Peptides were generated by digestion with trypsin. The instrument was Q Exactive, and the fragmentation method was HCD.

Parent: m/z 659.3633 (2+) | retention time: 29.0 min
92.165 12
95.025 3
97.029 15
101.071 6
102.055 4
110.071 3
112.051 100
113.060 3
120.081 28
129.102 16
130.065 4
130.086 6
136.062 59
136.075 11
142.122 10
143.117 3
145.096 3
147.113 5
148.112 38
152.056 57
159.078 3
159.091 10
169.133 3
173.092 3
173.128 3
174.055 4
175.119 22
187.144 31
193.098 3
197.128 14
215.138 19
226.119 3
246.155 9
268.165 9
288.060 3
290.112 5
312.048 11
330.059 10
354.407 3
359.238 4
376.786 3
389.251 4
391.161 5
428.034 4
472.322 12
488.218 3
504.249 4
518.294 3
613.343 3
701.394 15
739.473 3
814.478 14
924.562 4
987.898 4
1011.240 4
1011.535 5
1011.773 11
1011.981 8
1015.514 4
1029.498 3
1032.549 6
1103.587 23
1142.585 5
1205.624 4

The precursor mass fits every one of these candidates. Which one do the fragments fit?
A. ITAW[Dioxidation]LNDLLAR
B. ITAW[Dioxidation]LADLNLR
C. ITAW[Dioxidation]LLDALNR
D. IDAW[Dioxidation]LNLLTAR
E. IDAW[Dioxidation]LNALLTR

It is A, ITAW[Dioxidation]LNDLLAR. Matched b and y ions by option: 10 for A, 7 for B, 7 for C, 2 for D and 2 for E.

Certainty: 90%
Interpreted peaks:
- 175.119: y1
- 246.155: y2
- 359.238: y3
- 472.322: y4
- 701.394: y6
- 814.478: y7
- 1032.549: y8
- 1103.587: y9
- 215.138: b2
- 504.249: b4
- 1015.514: y8-NH3
- 197.128: b2-H2O
- 268.165: b3-H2O
- 187.144: a2
- 391.161: internal TAW[Dioxidation]
- 159.091: immonium W